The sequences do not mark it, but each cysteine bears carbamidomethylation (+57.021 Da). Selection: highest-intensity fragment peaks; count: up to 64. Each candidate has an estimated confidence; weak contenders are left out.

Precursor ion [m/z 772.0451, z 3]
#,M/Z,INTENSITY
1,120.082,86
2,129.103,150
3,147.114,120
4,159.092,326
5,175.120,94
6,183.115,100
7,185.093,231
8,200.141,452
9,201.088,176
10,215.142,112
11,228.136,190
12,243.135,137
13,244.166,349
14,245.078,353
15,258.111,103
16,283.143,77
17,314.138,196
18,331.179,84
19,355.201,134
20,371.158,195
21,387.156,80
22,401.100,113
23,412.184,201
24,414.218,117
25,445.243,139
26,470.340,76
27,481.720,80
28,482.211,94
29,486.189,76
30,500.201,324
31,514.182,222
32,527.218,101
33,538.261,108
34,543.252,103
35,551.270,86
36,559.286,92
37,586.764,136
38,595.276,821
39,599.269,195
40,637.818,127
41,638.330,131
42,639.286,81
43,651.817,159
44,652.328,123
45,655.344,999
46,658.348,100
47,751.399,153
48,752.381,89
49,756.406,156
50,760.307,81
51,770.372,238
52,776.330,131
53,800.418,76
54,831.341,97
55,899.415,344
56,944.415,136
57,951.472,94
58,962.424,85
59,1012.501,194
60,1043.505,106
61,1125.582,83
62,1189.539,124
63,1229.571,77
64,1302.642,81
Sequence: NLWHLSHEGDLLEDPANEPK
Confidence: firm, 99%
Also possible: none in contention
Molecular formula: C102H152N28O34
Calculated mass: 2313.1026 Da
Mass error: +4.7 ppm
Bonds covered: 11 of 19
Labelled peaks: y(1) +K = 147.114 | y(2) +P = 244.166 | y(6) = 655.344 | y(7) +D = 770.372 | y(8) +E = 899.415 | y(9) +L = 1012.501 | y(10) +L = 1125.582 | b(2) +NL = 228.136 | b(3) +W = 414.218 | b(4) +H = 551.270 | b(6) +LS = 751.399 | b(10) = 1189.539 | b(10)²⁺ = 595.276 | b(11) +L = 1302.642 | b(11)²⁺ = 651.817 | y(1)-H2O = 129.103 | y(3)-H2O = 355.201 | b(10)-NH3²⁺ = 586.764 | a(2) = 200.141 | int LE-CO = 215.142 | int LE = 243.135 | int ED = 245.078 | int PAN = 283.143 | int PANE = 412.184 | imm W = 159.092

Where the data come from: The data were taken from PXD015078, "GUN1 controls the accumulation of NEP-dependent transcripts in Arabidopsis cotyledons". Taxonomy: Arabidopsis thaliana. Conditions of this sample: strain: Col-0; genotype: wild type; material: seedlings (cotyledons); treatment: none (no lincomycin); time: 6 days after sowing; extract: soluble protein fraction. The protease used was trypsin. The instrument used was Q Exactive.